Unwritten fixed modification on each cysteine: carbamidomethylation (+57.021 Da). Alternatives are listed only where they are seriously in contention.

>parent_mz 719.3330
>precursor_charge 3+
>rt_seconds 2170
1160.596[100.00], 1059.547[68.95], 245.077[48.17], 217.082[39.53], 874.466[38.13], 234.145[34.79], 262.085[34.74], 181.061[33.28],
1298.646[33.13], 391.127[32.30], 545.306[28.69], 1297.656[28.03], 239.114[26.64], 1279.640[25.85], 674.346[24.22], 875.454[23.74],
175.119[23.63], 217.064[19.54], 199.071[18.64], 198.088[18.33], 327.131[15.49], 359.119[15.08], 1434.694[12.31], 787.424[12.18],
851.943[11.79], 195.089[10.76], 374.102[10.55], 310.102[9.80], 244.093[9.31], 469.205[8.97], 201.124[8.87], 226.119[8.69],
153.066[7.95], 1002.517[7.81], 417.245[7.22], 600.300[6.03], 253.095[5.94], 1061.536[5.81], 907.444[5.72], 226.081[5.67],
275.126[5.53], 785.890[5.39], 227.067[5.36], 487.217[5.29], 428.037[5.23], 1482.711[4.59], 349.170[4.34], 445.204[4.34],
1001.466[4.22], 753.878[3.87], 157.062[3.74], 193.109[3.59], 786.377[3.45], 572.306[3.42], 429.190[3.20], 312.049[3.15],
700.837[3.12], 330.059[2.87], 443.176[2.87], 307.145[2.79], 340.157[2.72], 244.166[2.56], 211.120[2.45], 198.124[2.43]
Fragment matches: 175.119: y1, 417.245: y3, 545.306: y4, 674.346: y5, 787.424: y6, 874.466: y7, 1002.517: y8, 1059.547: y9, 1160.596: y10, 1297.656: y11, 1434.694: y12, 262.085: b2, 391.127: b3, 1279.640: y11-H2O, 198.088: b2-CH4SO, 327.131: b3-CH4SO, 374.102: b3-NH3, 201.124: int SL, 211.120: int HT-CO, 226.081: int NE-H2O, 239.114: int HT, 244.093: int NE, 275.126: int HH
Suggested sequence: M[Oxidation]NELM[Oxidation]AHHTGQSLEQIER
Estimated confidence: firm
Chemical formula: C87H142N28O32S2
Share of listed intensity explained: 56%
Bonds covered: 13 of 17
Order not shown by the fragments: M1-N2, L4-A6, I16-E17

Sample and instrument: Protease: trypsin.